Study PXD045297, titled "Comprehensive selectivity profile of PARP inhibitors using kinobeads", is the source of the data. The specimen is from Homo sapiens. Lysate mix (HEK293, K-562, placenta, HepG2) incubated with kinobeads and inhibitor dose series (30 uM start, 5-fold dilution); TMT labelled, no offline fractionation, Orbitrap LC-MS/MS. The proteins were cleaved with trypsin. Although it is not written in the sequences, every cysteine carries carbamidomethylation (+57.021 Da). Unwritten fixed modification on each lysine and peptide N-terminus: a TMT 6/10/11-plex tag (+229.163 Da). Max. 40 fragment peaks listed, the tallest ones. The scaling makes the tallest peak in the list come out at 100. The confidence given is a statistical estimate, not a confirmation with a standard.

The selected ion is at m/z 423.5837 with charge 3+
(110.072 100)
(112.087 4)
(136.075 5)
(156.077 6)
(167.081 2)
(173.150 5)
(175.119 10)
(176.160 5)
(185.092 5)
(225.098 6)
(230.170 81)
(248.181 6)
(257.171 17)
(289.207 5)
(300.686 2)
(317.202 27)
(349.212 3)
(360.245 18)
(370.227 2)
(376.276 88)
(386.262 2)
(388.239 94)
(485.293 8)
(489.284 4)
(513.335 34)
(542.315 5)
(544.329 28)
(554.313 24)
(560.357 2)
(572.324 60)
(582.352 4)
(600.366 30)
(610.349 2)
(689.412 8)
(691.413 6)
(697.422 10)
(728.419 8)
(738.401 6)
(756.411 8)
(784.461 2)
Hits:
1. SAPSPSHK - 99%
Modifications: only the fixed ones
Chemical formula: C50[13C]8H95N13[15N]2O16
Monoisotopic mass: 1267.7290 Da
Precursor error: +0.2 ppm
Explained intensity: 90%
Backbone bonds with an ion: 7 of 7
Protein match: Serine/threonine-protein kinase MARK2 (MARK2, Q7KZI7)
Measured neutral mass: 1267.729 Da
Marked peaks:
110.072,immonium H
167.081,internal PS-18
185.092,internal PS
225.098,internal SH
230.170,tag ion
257.171,y2^2
289.207,a1
300.686,y3^2
317.202,b1
349.212,y4^2
360.245,a2
370.227,b2-18
376.276,y1
388.239,b2
485.293,b3
513.335,y2
544.329,a4
554.313,b4-18
572.324,b4
582.352,y3-18
600.366,y3
697.422,y4
728.419,a6
738.401,b6-18
756.411,b6